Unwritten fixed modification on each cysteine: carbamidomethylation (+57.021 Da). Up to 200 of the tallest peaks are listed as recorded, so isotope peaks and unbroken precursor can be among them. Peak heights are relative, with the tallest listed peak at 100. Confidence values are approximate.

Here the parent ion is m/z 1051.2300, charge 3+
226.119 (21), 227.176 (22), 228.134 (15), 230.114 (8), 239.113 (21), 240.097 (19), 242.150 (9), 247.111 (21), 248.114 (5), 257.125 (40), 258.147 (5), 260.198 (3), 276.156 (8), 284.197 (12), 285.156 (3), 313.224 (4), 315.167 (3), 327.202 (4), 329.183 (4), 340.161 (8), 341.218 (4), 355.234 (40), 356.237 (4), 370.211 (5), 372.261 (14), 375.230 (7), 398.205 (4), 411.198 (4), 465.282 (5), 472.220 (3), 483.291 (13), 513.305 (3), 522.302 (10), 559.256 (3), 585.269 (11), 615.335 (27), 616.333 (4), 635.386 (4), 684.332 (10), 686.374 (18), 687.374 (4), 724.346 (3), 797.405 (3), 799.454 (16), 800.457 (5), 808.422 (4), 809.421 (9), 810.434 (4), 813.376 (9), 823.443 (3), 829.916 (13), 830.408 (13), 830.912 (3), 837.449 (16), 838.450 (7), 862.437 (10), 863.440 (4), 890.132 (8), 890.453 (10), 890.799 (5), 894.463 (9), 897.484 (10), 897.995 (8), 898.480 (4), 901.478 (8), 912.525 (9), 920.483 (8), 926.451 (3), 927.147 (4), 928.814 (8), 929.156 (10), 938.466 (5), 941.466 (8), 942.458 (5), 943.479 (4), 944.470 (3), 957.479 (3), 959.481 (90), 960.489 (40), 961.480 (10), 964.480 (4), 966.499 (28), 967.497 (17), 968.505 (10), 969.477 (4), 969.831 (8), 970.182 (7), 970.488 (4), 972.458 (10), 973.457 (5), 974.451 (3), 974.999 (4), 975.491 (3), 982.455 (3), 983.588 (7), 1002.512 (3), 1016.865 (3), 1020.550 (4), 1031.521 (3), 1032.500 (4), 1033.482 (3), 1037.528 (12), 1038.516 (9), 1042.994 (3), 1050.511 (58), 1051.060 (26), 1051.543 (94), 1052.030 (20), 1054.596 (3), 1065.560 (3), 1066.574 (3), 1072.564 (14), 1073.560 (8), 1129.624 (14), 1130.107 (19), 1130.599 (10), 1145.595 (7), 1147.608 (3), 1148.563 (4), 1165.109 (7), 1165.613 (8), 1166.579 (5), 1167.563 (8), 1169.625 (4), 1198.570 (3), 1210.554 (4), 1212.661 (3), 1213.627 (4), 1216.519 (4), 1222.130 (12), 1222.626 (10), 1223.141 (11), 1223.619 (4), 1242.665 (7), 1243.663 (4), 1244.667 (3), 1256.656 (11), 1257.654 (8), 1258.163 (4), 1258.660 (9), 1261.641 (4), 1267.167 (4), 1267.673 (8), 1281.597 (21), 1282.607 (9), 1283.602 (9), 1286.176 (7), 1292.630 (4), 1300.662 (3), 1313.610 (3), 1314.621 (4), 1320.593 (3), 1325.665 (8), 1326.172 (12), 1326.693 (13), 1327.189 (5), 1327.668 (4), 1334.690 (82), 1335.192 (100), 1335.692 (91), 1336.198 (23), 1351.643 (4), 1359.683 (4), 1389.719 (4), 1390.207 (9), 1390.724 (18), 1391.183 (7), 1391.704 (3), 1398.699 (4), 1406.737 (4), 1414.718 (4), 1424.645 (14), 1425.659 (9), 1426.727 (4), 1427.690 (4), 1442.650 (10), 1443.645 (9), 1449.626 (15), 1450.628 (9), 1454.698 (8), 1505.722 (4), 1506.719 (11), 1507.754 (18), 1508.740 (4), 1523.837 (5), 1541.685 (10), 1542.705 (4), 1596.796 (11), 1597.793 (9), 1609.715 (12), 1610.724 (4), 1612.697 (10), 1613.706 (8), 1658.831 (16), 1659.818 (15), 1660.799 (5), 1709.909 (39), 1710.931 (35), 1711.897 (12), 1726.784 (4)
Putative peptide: LIQQPQNASMFVNRPALGILPPENFVEK isolated at M+1 [good, 90%]
Mods: none
Calculated monoisotopic mass: 3149.6696 Da
Matched intensity: 35%
Backbone bonds with an ion: 17 of 27
Protein match: 4-aminobutyrate aminotransferase, mitochondrial (ABAT, P80404)
Residues the ladder does not order: S9-M10, F11-V12, N13-R14, P15-L17, G18-I19, P22-N24, E27-K28
Identified fragments:
- y2, 276.16
- y3, 375.23
- y4, 522.30
- y7, 862.44
- y8, 959.48
- y9, 1072.56
- y11, 1242.67
- y14, 1523.84
- y16 2+, 897.48
- y18 2+, 1020.55
- y20 2+, 1129.62
- y21 2+, 1165.11
- y22 2+, 1222.13
- y23 2+, 1286.18
- y24 2+, 1334.69
- y25 2+, 1398.70
- b2, 227.18
- b3, 355.23
- b4, 483.29
- y2-H2O, 258.15
- y8-H2O, 941.47
- y22-NH3 2+, 1213.63
- y25-H2O 2+, 1389.72
- y25-NH3 2+, 1390.21
- b4-H2O, 465.28
- b13-NH3, 1454.70
- b18-NH3 2+, 975.00
- int ALG, 242.15
- int LGI, 284.20
- int PQN, 340.16
- int IQQ, 370.21
- int PQNA, 411.20
- int PPENF, 585.27
- int PPENFV, 684.33
- b3 13C, 356.24
- y7 13C, 863.44
- y8 13C, 960.49
- y9 13C, 1073.56
- y21 2+ 13C, 1165.61
- y22 2+ 13C, 1222.63
- y11 13C, 1243.66
- y11 13C2, 1244.67
- y24 2+ 13C, 1335.19
- y24 2+ 13C2, 1335.69
- y24 2+ 13C3, 1336.20

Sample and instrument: Material from Homo sapiens was analysed. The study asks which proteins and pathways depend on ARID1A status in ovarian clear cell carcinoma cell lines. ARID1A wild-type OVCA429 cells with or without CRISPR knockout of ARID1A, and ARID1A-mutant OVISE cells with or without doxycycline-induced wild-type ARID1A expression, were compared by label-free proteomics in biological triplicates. Conditions of this sample: strain: OVISE; material: cultured cells; genotype: ARID1A mutant with tet-inducible wild-type ARID1A; treatment: doxycycline (ARID1A induction); dose: 1 µg/ml; time: 96 h; medium: RPMI 1640 with 10% fetal calf serum. Proteins were cut into peptides with trypsin. Fragmentation = HCD.